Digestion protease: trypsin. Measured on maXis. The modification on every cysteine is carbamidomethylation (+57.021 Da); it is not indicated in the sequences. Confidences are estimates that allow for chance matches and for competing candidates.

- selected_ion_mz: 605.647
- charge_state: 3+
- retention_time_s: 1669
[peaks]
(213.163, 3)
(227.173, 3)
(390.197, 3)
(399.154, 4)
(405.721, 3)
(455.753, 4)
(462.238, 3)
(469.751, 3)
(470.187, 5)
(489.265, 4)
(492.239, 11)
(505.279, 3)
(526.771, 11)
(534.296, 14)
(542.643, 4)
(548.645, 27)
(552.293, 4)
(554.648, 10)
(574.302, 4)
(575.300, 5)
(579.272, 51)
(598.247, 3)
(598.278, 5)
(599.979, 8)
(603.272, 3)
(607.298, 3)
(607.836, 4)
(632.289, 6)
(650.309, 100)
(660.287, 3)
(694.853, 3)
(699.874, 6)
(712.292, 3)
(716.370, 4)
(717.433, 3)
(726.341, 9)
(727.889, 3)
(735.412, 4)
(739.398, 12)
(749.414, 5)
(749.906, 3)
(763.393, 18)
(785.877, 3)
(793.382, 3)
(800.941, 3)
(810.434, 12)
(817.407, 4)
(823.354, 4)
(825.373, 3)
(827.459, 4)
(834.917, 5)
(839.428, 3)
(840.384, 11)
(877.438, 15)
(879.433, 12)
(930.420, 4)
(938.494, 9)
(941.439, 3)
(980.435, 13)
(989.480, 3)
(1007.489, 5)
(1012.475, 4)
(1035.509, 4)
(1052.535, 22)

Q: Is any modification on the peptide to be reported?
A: No modification to report.

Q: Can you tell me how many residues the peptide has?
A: Length: 17 residues.

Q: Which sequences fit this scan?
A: VIKPDADAQNIASSTER, confident

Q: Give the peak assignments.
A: 492.239 y4, 579.272 y5, 650.309 y6, 763.393 y7, 877.438 y8, 739.398 b7, 810.434 b8, 405.721 b8++, 938.494 b9, 469.751 b9++, 1052.535 b10, 526.771 b10++, 793.382 y15-NH3++, 1035.509 b10-NH3, 574.302 b11-H2O++, 470.187 int. PDADA, 598.247 int. PDADAQ

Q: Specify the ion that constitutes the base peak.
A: The peak at m/z 650.309 belongs to y6, i.e. the last 6 residues (ASSTER), charge 1+.

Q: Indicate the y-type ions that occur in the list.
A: y4, y5, y6, y7 and y8.

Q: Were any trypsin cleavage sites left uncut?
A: None present.